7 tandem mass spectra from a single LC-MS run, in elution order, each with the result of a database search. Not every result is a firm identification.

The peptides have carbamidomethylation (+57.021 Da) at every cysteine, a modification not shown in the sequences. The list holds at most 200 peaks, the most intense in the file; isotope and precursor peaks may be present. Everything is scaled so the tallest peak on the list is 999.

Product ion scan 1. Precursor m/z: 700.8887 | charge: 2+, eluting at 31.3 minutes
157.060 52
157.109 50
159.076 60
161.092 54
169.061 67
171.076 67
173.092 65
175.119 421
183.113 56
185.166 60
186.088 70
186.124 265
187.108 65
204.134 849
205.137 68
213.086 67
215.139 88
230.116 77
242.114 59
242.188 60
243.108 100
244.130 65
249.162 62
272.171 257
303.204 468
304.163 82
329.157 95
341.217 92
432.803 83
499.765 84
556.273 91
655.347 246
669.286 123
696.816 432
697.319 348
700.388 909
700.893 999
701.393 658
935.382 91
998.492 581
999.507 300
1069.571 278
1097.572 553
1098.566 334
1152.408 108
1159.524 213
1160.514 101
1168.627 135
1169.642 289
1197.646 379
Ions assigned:
- y2 +GK, 204.134
- y3 +V, 303.204
- b3 +RGD, 329.157
- b5 +QV, 556.273
- b6 +V, 655.347
- b10, 998.492
- b11 +V, 1097.572
- y2-H2O, 186.124
- y2-NH3, 187.108
- y12-H2O, 1168.627
- a11, 1069.571
- precursor 2+, 700.388
- internal QG, 186.088
- internal TQ, 230.116
- internal QGG, 243.108
- y2 isotope, 205.137
- precursor 2+ isotope, 700.893
- precursor 2+ 2nd isotope, 701.393
- b11 isotope, 1098.566
Possible peptides: {"RGDQVVTQGGVVGK isolated at M+1": 0.85}
Elemental formula: C58H102N20O20; Share of listed intensity explained: 61%; Residues whose order the peaks leave open: R1-D3, Q4-V5, T7-G10, G13-K14

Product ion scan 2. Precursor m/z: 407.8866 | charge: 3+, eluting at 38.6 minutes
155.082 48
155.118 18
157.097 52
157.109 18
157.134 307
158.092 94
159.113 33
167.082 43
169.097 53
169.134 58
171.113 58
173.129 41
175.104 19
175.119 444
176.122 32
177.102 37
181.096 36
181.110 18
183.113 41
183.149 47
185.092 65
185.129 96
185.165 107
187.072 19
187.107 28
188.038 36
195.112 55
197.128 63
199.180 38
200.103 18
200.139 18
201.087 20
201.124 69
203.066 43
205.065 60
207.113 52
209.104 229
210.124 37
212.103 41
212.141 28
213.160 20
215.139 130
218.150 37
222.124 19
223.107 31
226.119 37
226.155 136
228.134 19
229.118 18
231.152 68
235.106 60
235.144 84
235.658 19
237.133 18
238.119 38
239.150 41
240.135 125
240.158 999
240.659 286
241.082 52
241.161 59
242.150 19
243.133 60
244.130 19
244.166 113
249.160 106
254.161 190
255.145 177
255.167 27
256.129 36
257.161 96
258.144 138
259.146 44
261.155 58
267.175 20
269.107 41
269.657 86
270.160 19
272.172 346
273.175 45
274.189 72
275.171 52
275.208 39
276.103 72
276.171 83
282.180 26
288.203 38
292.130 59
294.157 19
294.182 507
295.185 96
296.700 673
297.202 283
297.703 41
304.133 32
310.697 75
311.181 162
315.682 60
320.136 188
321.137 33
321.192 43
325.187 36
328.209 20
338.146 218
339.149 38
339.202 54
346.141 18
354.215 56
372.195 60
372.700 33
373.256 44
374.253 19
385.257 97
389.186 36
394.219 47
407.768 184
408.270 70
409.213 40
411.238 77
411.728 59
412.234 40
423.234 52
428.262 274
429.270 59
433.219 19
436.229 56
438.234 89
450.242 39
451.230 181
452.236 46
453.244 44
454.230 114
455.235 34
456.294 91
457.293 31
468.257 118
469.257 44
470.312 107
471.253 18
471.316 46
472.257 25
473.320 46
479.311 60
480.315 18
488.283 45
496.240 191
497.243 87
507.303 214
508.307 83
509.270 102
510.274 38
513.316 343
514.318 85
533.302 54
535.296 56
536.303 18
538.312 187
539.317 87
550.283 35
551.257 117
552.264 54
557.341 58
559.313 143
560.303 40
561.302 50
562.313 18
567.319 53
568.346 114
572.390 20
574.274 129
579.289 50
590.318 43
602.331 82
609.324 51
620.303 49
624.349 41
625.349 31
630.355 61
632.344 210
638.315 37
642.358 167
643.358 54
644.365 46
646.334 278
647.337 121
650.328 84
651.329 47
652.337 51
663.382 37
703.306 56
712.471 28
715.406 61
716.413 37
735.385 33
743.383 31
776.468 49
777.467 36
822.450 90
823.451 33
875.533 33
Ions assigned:
- y1 +R, 175.119
- y2 +P, 272.172
- y3 +I, 385.257
- y4 +A, 456.294
- y5 +G, 513.316
- y5 2+, 257.161
- y6 +E, 642.358
- b2 +HA, 209.104
- b3 +E, 338.146
- b4 +L, 451.230
- b4 2+, 226.119
- b5 +Q, 579.289
- y1-H2O, 157.109
- y1-NH3, 158.092
- y2-H2O, 254.161
- y2-NH3, 255.145
- y6-H2O, 624.349
- b3-H2O, 320.136
- b4-H2O, 433.219
- a2, 181.110
- a4, 423.234
- internal GAI, 242.150
- internal AIP, 282.180
- internal GAIP, 339.202
- y1 isotope, 176.122
- y2-H2O isotope, 255.167
- y2 isotope, 273.175
- b3-H2O isotope, 321.137
- b3 isotope, 339.149
- b4 isotope, 452.236
- y5 isotope, 514.318
- y6-H2O isotope, 625.349
- y6 isotope, 643.358
- y6 2nd isotope, 644.365
Possible peptides: {"HAELQEGAIPR isolated at M+1": 0.99}
Elemental formula: C52H85N17O17; Share of listed intensity explained: 22%; Residues whose order the peaks leave open: H1-A2

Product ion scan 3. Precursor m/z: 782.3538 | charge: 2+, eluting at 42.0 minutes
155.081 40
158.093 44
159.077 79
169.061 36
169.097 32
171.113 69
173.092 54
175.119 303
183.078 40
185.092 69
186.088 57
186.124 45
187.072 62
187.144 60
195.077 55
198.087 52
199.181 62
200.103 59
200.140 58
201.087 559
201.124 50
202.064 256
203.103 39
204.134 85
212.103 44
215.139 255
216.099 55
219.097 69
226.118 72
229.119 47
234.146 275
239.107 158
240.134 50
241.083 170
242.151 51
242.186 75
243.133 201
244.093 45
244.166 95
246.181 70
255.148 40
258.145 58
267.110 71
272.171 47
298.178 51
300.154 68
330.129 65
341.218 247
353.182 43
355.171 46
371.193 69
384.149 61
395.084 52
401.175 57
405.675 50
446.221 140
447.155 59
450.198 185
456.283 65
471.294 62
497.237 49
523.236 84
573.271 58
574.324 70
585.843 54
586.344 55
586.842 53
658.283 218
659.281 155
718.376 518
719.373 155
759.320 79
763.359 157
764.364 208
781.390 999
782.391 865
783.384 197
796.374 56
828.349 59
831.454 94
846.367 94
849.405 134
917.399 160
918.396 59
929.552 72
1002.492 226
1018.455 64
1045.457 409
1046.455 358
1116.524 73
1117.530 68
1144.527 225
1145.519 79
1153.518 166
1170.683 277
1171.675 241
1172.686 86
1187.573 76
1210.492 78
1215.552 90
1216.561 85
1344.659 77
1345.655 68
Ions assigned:
- y2 +EA, 219.097
- b3 +RED, 401.175
- b6 +AAD, 658.283
- b7 +T, 759.320
- b8 +S, 846.367
- b9 +A, 917.399
- b10 +Q, 1045.457
- b10 2+, 523.236
- b11 +V, 1144.527
- b12 +A, 1215.552
- y2-H2O, 201.087
- y3-H2O, 330.129
- b3-NH3, 384.149
- b8-H2O, 828.349
- b9-H2O 2+, 450.198
- a11, 1116.524
- a12, 1187.573
- internal VAE, 300.154
- b6 isotope, 659.281
- b9 isotope, 918.396
- b10 isotope, 1046.455
- a11 isotope, 1117.530
- b12 isotope, 1216.561
Possible peptides: {"REDAADTSAQVAEEA isolated at M+1": 0.99}
Elemental formula: C61H99N19O29; Share of listed intensity explained: 26%; Residues whose order the peaks leave open: R1-D3, A4-D6, E14-A15

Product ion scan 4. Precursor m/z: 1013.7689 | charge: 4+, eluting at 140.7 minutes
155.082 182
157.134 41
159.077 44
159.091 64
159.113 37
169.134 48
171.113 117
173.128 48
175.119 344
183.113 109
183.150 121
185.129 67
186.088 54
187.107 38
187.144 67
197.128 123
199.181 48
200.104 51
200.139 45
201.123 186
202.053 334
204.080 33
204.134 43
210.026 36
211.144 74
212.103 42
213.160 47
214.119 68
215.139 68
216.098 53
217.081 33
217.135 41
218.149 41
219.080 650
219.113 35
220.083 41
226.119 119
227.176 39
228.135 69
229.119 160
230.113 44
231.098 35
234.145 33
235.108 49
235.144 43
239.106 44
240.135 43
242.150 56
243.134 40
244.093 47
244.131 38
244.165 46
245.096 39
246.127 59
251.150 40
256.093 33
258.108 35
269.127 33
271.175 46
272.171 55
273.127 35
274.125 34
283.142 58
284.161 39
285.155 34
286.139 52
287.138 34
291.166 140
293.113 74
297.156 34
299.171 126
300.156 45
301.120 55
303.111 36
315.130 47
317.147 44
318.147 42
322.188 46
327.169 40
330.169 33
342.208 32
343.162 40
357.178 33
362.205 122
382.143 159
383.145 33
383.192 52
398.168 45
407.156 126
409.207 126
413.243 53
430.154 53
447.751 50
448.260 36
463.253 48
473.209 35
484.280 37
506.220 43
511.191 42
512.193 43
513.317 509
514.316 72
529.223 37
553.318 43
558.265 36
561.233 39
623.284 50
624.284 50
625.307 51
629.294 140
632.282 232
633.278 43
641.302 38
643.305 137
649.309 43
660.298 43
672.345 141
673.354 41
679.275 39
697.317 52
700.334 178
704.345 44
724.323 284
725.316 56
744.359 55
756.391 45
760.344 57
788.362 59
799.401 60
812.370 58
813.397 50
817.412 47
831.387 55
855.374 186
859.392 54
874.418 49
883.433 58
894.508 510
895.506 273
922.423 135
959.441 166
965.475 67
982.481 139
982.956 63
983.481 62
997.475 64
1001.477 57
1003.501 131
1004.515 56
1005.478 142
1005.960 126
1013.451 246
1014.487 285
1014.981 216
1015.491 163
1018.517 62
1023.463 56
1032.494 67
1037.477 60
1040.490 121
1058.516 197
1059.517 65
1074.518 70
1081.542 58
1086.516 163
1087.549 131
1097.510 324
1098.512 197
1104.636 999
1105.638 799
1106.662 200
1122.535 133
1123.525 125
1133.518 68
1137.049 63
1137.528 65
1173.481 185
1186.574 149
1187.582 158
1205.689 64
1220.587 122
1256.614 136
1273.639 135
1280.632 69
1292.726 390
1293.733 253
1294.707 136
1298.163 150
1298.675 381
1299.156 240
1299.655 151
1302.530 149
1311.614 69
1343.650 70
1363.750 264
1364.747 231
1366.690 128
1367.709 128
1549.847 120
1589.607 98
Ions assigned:
- y1 +R, 175.119
- y5, 513.317
- y8 +PFH, 894.508
- y8 2+, 447.751
- y10 +PI, 1104.636
- y11 +T, 1205.689
- y12 +S, 1292.726
- y13 +A, 1363.750
- y15 +SV, 1549.847
- y25 2+, 1298.163
- y26 2+ +H, 1366.690
- y2-NH3, 271.175
- b11-H2O, 1187.582
- internal PGA, 226.119
- internal PAA, 240.135
- internal GAL, 242.150
- internal NVA, 285.155
- internal STP, 286.139
- internal VAE, 300.156
- internal AIH, 322.188
- internal TID, 330.169
- internal ENV, 343.162
- internal ASTP, 357.178
- internal YEN, 407.156
- internal VAEL, 413.243
- y5 isotope, 514.316
- y8 isotope, 895.506
- y10 isotope, 1105.638
- y12 isotope, 1293.733
- y25 2+ isotope, 1298.675
- y13 isotope, 1364.747
Possible peptides: {"AMYENVAELIAIHPAANDTTIDFSVASTPIPFHPGALR isolated at M+2": 0.40, "AMYEN(+0.98)VAELIAIHPAANDTTIDFSVASTPIPFHPGALR isolated at M+1": 0.35, "AMYENVAELIAIHPAAN(+0.98)DTTIDFSVASTPIPFHPGALR isolated at M+1": 0.15}
The 1 Da shift has two readings: isotope or deamidation.

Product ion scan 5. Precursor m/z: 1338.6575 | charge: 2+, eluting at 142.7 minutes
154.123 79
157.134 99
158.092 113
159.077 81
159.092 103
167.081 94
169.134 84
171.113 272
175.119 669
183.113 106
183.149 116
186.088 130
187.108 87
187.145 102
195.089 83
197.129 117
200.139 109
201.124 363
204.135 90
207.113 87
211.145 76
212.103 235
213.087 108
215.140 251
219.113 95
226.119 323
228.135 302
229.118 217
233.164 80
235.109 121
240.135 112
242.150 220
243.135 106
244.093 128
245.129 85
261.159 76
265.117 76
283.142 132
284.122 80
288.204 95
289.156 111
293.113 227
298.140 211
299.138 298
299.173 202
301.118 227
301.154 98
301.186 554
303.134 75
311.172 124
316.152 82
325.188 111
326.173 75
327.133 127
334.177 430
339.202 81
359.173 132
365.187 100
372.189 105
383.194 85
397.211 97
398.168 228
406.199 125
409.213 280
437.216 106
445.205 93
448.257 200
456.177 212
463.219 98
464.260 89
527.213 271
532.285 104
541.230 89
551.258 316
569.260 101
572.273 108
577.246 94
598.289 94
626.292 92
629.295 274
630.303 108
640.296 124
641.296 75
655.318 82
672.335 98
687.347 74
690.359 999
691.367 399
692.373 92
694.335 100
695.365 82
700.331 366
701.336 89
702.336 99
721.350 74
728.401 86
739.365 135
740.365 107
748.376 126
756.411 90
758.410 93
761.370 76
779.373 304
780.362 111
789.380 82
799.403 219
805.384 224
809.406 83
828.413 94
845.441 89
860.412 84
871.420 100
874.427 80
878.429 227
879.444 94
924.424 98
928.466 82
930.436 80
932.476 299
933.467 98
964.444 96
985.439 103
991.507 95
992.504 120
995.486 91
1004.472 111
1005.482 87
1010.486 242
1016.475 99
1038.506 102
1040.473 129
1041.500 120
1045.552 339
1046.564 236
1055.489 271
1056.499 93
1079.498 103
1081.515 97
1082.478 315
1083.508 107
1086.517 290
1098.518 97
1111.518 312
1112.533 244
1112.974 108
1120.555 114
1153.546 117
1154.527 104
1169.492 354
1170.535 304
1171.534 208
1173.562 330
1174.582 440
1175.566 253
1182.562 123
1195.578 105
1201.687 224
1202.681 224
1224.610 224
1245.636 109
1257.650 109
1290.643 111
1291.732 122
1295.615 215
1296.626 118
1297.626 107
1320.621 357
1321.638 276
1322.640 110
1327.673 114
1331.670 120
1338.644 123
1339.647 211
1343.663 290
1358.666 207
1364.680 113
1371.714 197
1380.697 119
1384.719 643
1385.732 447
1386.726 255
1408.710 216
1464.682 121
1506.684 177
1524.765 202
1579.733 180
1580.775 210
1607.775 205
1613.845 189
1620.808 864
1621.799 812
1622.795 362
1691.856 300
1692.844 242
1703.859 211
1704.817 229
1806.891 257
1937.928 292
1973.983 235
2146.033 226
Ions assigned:
- y2 +GK, 204.135
- y3 +P, 301.186
- y4 +F, 448.257
- y6 +HY, 748.376
- y8 +YE, 1040.473
- y9 +A, 1111.518
- y10 +L, 1224.610
- y12 +LA, 1408.710
- y14 +PD, 1620.808
- y15 +A, 1691.856
- b2 +VA, 171.113
- b3 +Y, 334.177
- b5 +YE, 626.292
- b6 +L, 739.365
- b9 +MNA, 1055.489
- y2-NH3, 187.108
- y19-NH3 2+, 1081.515
- b6-H2O, 721.350
- a5, 598.289
- b6 isotope, 740.365
- b9 isotope, 1056.499
- y14 isotope, 1621.799
- y14 2nd isotope, 1622.795
Possible peptides: {"VAYYELMNAPDLALAYEHYFPGK isolated at M+1": 0.80, "VAYYELMN(+0.98)APDLALAYEHYFPGK": 0.05}
The 1 Da shift has two readings: isotope or deamidation.

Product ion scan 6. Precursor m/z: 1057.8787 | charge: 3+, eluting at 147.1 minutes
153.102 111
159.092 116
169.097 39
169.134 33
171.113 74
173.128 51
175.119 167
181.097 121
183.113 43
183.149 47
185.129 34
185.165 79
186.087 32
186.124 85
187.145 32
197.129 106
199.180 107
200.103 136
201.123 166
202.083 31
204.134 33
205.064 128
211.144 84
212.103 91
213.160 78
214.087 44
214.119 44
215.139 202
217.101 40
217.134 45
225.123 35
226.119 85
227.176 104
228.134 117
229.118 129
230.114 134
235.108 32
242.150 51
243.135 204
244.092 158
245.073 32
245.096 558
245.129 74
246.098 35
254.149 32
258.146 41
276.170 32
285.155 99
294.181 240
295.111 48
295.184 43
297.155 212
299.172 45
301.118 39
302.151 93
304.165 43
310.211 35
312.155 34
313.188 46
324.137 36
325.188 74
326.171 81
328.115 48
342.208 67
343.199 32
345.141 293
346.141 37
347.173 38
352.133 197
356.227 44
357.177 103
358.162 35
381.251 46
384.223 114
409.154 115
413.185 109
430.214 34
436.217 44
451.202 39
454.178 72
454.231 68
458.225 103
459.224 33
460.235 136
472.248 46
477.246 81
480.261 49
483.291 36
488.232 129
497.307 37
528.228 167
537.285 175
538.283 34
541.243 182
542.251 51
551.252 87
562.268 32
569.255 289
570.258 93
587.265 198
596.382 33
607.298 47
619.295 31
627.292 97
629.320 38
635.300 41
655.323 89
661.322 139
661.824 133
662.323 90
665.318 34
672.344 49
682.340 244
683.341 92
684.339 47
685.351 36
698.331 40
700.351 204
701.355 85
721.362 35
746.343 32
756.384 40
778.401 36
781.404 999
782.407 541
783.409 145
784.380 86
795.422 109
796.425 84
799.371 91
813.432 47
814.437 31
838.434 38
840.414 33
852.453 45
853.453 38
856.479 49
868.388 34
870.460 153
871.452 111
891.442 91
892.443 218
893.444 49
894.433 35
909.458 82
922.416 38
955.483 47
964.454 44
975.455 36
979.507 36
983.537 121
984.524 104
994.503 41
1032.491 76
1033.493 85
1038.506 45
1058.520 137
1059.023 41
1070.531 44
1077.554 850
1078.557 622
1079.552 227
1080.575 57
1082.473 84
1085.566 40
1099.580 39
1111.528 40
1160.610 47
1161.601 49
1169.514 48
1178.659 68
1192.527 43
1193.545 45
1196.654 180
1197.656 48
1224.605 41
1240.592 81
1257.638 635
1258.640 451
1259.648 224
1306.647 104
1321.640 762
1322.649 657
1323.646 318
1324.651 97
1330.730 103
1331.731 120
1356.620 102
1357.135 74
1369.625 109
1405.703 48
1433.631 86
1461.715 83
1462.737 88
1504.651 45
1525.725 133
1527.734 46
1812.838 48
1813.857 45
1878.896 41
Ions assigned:
- y2 +FK, 294.181
- y3 +W, 480.261
- y4 +G, 537.285
- y6 +PF, 781.404
- y7 +Q, 909.458
- y9 +PA, 1077.554
- y10 +M(+15.99), 1224.605
- y11 +P, 1321.640
- y11 2+, 661.322
- y13 +GF, 1525.725
- b2 +EL, 243.135
- b4 +TQ, 472.248
- b5 +D, 587.265
- b6 +I, 700.351
- b7 +L, 813.432
- b8 +G, 870.460
- b9 +L, 983.537
- b11 +NV, 1196.654
- y2-H2O, 276.170
- y7-NH3, 892.443
- y11-CH4SO, 1257.638
- y11-CH4SO 2+, 629.320
- y16-NH3 2+, 922.416
- b2-H2O, 225.123
- b3-H2O, 326.171
- b4-H2O, 454.231
- b5-H2O, 569.255
- b6-H2O, 682.340
- b7-H2O, 795.422
- b8-H2O, 852.453
- a2, 215.139
- internal PA, 169.097
- internal LG, 171.113
- internal VI-CO, 185.165
- internal NV-CO, 186.124
- internal IL-CO, 199.180
- internal AQ, 200.103
- internal DI-CO, 201.123
- internal TQ-H2O, 212.103
- internal VI, 213.160
- internal NV, 214.119
- internal PM(+15.99)-CO, 217.101
- internal FP-CO, 217.134
- internal QP, 226.119
- internal IL, 227.176
- internal LN, 228.134
- internal DI, 229.118
- internal TQ, 230.114
- internal QD, 244.092
- internal PM(+15.99), 245.096
- internal FP, 245.129
- internal GLN, 285.155
- internal PAQ, 297.155
- internal GFP, 302.151
- internal LTQ-H2O, 325.188
- internal LTQ, 343.199
- internal TQD, 345.141
- internal QDI, 357.177
- internal GLNV, 384.223
- internal PM(+15.99)PA, 413.185
- internal LTQD, 458.225
- internal PFGW, 488.232
- internal PM(+15.99)PAQ, 541.243
- internal PFGWF, 635.300
- immonium W, 159.092
- internal PM(+15.99) isotope, 246.098
- y2 isotope, 295.184
- internal TQD isotope, 346.141
- internal PM(+15.99)PAQ isotope, 542.251
- b5-H2O isotope, 570.258
- y11 2+ isotope, 661.824
- y11 2+ 2nd isotope, 662.323
- b6-H2O isotope, 683.341
- b6-H2O 2nd isotope, 684.339
- b6 isotope, 701.355
- y6 isotope, 782.407
- y6 2nd isotope, 783.409
- b7-H2O isotope, 796.425
- b7 isotope, 814.437
- b8-H2O isotope, 853.453
- y7-NH3 isotope, 893.444
- y9 isotope, 1078.557
- y9 2nd isotope, 1079.552
- b11 isotope, 1197.656
- y11-CH4SO isotope, 1258.640
- y11-CH4SO 2nd isotope, 1259.648
- y11 isotope, 1322.649
- y11 2nd isotope, 1323.646
- y11 3rd isotope, 1324.651
Possible peptides: {"ELTQDILGLNVIGFMGFPM(+15.99)PAQPFGWFK isolated at M+2": 0.99}
Elemental formula: C151H221N33O38S2; Share of listed intensity explained: 69%; Residues whose order the peaks leave open: E1-L2, T3-Q4, N10-V11, I12-M15, G16-F17, P20-A21, P23-F24, F27-K28

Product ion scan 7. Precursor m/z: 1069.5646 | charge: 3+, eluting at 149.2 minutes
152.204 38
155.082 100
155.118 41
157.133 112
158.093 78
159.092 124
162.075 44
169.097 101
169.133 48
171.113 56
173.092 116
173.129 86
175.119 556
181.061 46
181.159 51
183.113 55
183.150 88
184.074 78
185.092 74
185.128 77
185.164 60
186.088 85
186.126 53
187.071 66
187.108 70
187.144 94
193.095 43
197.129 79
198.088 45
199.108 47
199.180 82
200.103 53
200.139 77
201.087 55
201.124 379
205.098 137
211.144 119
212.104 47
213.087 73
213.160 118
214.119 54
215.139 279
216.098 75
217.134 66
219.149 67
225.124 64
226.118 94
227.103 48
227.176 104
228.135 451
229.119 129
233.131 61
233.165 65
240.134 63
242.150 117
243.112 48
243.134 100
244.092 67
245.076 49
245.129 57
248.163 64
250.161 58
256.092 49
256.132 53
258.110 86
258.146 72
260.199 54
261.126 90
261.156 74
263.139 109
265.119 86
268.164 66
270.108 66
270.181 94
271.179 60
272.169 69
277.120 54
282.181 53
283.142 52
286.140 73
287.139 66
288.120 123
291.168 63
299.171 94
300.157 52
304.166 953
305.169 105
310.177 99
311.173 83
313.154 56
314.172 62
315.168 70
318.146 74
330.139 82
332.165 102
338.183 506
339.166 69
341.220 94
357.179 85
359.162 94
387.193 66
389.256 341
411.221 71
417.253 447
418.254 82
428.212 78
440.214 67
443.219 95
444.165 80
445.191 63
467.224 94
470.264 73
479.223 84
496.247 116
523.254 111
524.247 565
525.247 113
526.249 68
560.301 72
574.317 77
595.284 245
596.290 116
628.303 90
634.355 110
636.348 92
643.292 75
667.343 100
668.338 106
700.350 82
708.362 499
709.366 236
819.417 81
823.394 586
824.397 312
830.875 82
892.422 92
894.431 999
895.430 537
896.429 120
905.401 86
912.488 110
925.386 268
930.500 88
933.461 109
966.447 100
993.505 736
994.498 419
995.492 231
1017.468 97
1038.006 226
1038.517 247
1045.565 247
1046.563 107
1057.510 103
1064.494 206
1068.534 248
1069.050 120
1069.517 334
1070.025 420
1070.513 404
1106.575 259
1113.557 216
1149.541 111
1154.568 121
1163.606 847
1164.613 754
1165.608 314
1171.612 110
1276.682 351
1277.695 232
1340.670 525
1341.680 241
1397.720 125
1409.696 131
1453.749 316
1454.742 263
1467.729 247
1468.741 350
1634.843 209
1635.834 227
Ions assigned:
- y1 +R, 175.119
- y2 +Y, 338.183
- y3 +E, 467.224
- y4 +G, 524.247
- y5 +A, 595.284
- y6 +L, 708.362
- y7 +D, 823.394
- y8 +A, 894.431
- y9 +V, 993.505
- y10 +L, 1106.575
- y11 +G, 1163.606
- y12 +L, 1276.682
- y16, 1634.843
- b2 +FG, 205.098
- b3 +V, 304.166
- b4 +L, 417.253
- b9, 912.488
- b11 +NS, 1113.557
- y1-NH3, 158.093
- b7-NH3, 668.338
- a4, 389.256
- internal PG, 155.082
- internal AL-CO, 157.133
- internal LG, 171.113
- internal TA, 173.092
- internal VT-CO, 173.129
- internal VT-H2O, 183.113
- internal LP-CO, 183.150
- internal AL, 185.128
- internal VL-CO, 185.164
- internal AD, 187.071
- internal NI-CO, 200.139
- internal VT, 201.124
- internal LP, 211.144
- internal GPG, 212.104
- internal VL, 213.160
- internal NI, 228.135
- internal DL, 229.119
- internal ALG, 242.150
- internal ADA, 258.110
- internal LPG, 268.164
- internal TAD-H2O, 270.108
- internal GVL, 270.181
- internal VAD, 286.140
- internal TAD, 288.120
- internal DAL, 300.157
- internal INS, 315.168
- internal GLVA, 341.220
- internal DALG, 357.179
- b3 isotope, 305.169
- b4 isotope, 418.254
- y4 isotope, 525.247
- y4 2nd isotope, 526.249
- y5 isotope, 596.290
- y6 isotope, 709.366
- y7 isotope, 824.397
- y8 isotope, 895.430
- y8 2nd isotope, 896.429
- y11 isotope, 1164.613
- y11 2nd isotope, 1165.608
- y12 isotope, 1277.695
- y16 isotope, 1635.834
Possible peptides: {"FGVLPGNNINSGPGFVTADALGLVADLAGEYR isolated at M+2": 0.95}
Elemental formula: C144H222N38O45; Share of listed intensity explained: 53%; Residues whose order the peaks leave open: F1-G2, P5-I9, N10-S11, G12-V16, T17-A20

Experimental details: Digestion of the proteins employed trypsin. Mass spectrometer used: Q Exactive.